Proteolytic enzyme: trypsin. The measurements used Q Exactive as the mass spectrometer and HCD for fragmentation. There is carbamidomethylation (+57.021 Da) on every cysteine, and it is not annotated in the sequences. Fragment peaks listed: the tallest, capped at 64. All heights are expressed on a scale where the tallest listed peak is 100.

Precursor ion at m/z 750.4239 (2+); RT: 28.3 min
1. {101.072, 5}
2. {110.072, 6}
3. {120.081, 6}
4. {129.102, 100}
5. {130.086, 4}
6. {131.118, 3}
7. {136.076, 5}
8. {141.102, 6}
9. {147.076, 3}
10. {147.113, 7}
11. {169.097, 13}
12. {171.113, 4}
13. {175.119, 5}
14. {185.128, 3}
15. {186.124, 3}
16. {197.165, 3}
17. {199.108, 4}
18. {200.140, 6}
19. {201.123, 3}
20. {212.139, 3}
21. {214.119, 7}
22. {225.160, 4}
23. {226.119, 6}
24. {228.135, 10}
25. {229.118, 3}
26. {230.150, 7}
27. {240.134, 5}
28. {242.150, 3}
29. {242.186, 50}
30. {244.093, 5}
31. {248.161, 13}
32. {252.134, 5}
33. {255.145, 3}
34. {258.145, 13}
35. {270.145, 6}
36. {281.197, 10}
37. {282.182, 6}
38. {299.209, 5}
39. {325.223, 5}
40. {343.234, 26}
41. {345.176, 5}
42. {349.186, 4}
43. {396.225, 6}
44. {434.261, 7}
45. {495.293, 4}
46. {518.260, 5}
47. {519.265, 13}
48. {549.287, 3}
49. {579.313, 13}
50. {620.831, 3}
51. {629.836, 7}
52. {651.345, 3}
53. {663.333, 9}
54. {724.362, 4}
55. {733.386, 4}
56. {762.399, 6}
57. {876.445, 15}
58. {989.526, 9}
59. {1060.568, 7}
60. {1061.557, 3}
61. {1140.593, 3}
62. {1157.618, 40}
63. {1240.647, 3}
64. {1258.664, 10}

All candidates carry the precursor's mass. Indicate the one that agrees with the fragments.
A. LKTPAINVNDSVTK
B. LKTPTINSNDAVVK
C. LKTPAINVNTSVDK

LKTPAINVNDSVTK, labeled A.

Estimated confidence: secure, 99%
Marked peaks: y1 at 147.113, y2 at 248.161, y4 at 434.261, y5 at 549.287, y6 at 663.333, y7 at 762.399, y8 at 876.445, y9 at 989.526, y10 at 1060.568, y11 at 1157.618, y11++ at 579.313, y12 at 1258.664, y12++ at 629.836, b2 at 242.186, b3 at 343.234, y1-H2O at 129.102, y1-NH3 at 130.086, y2-H2O at 230.150, y11-NH3 at 1140.593, y12-H2O at 1240.647, y12-H2O++ at 620.831, b2-NH3 at 225.160, b3-H2O at 325.223, int(PA-CO) at 141.102, int(PA) at 169.097, int(TP-CO) at 171.113, int(AI) at 185.128, int(NV-CO) at 186.124, int(TP) at 199.108, int(IN-CO) at 200.140, int(VT) at 201.123, int(NV) at 214.119, int(IN) at 228.135, int(TPA-H2O) at 252.134, int(TPA) at 270.145, int(PAI) at 282.182, int(PAIN) at 396.225, int(PAINV) at 495.293